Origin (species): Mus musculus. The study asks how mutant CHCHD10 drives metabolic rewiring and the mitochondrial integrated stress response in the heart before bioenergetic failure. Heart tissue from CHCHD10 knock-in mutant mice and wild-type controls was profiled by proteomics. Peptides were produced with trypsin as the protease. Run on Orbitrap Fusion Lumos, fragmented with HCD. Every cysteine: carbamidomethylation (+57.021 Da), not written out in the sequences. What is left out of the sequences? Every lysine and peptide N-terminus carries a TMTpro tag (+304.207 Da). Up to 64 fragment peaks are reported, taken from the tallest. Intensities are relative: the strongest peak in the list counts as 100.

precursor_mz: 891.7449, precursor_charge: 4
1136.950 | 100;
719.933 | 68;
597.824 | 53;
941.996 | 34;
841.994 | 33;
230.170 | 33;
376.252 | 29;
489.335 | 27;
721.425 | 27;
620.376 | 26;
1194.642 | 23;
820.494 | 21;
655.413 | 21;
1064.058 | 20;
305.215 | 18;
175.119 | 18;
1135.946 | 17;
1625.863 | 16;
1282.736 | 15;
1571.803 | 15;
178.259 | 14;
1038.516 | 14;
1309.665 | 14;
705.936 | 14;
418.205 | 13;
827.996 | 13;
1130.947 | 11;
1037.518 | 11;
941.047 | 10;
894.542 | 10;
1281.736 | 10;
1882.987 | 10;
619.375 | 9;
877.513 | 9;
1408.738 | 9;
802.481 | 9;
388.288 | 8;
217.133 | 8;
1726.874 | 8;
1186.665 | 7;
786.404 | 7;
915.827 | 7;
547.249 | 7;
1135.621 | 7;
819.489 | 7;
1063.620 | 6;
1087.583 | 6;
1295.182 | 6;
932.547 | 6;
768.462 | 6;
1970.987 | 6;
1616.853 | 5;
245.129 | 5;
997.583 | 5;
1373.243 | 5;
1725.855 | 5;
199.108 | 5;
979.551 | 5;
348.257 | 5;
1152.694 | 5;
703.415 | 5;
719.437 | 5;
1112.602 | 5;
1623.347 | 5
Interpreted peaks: -
Top hit: not identified